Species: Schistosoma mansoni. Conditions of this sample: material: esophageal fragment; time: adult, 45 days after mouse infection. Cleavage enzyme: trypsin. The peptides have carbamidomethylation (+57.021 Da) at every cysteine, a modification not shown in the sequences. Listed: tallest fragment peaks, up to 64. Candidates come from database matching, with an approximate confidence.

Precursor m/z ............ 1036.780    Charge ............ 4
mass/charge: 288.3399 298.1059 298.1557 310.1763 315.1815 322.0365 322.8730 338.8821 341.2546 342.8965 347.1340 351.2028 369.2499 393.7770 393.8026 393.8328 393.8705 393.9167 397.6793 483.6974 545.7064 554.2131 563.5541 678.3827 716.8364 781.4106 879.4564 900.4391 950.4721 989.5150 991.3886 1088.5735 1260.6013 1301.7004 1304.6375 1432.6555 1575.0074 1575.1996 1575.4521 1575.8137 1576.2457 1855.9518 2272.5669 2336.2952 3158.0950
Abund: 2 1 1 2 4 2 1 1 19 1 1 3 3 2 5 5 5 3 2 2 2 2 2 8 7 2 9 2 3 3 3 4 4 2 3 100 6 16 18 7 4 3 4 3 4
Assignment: VLGVPGPVTSLEAHVESPTEVSVLWKPPEDDGGSPLTGYK
Certainty: 0.60
Other contenders: something unlisted (prob. 0.40)
Neutral mass: 4143.091 Da
Interpreted peaks: y14 = 1432.6555, a4 = 341.2546, y9 = 879.4564, y6 = 678.3827, y14 2+ = 716.8364, b30 2+ = 1575.8137, int WK = 315.1815, int VPGP = 351.2028, b4 = 369.2499, y2 = 310.1763, int PPEDD = 554.2131